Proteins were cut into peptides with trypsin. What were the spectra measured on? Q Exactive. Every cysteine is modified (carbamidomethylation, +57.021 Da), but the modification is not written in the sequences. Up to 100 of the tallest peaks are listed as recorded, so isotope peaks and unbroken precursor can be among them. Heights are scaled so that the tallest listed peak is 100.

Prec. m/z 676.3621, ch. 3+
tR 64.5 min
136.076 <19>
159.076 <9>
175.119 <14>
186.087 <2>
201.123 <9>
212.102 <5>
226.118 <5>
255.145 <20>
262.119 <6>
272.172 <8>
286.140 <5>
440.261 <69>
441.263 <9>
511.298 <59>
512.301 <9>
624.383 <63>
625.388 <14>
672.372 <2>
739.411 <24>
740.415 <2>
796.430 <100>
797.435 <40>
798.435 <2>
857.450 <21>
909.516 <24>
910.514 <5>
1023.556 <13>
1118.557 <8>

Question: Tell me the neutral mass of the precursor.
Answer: The m/z less the proton mass (1.00728), all multiplied by 3, is 2026.064 Da.

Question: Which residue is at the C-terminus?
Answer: R, that is, arginine.

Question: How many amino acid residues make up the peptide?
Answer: 20 residues.

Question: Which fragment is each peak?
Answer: 175.119 is y1, 272.172 is y2, 440.261 is y4, 511.298 is y5, 624.383 is y6, 739.411 is y7, 796.430 is y8, 909.516 is y9, 1023.556 is y10, 159.076 is b2, 672.372 is b7, 857.450 is b9, 1118.557 is b11, 255.145 is y2-17, 212.102 is b3-18, 186.087 is AN internal, 201.123 is SL internal, 262.119 is FN internal, 286.140 is LGD internal, 441.263 is y4 iso1, 512.301 is y5 iso1, 625.388 is y6 iso1, 740.415 is y7 iso1, 797.435 is y8 iso1, 798.435 is y8 iso2, 910.514 is y9 iso1

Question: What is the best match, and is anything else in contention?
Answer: ASANKSLGQFNLGDIAPAPR
Assignment confidence: 0.99

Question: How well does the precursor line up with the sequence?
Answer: The m/z calculates to 676.3605, so the error is +2.4 ppm.